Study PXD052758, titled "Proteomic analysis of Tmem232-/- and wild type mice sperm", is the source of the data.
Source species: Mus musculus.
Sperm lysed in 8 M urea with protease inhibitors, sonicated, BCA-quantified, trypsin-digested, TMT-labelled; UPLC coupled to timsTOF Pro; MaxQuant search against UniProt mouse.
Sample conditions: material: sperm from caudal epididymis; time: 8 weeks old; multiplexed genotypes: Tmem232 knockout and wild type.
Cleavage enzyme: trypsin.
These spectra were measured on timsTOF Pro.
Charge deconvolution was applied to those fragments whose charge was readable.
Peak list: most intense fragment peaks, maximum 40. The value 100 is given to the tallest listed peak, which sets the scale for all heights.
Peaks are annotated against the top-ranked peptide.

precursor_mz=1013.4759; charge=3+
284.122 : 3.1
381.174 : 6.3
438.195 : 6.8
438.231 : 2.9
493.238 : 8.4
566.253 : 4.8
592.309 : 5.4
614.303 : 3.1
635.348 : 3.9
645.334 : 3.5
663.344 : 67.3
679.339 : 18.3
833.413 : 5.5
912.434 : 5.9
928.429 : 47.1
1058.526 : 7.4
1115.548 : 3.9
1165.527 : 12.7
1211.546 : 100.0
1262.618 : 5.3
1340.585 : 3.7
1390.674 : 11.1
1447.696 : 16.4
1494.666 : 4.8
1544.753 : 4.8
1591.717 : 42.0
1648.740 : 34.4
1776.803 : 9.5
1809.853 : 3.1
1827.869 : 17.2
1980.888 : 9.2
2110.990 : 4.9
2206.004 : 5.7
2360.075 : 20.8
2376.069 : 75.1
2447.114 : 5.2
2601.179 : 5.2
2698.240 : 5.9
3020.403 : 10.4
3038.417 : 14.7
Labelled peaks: 614.303 is y6; 928.429 is y10; 1211.546 is y13; 1340.585 is y14; 1494.666 is y16; 1591.717 is y17; 1648.740 is y18; 1776.803 is y19; 1980.888 is y21; 2206.004 is y23; 2376.069 is y25; 2447.114 is y26; 2601.179 is y28; 2698.240 is y29; 438.231 is b5; 592.309 is b7; 663.344 is b8; 833.413 is b10; 1058.526 is b12; 1115.548 is b13; 1262.618 is b14; 1390.674 is b15; 1447.696 is b16; 1544.753 is b17; 1827.869 is b20; 2110.990 is b23; 645.334 is b8-H2O; 1809.853 is b20-H2O; 635.348 is a8; 3038.417 is precursor; 284.122 is PGE internal; 381.174 is PPGE internal; 438.195 is PGEPG internal; 493.238 is P(ox)GPPGA internal
Shortlist:
1. GLP(ox)GPPGAP(ox)GPQGFQGPPGEPGEP(ox)GGSGPMGPR (0.35)
2. other (0.65)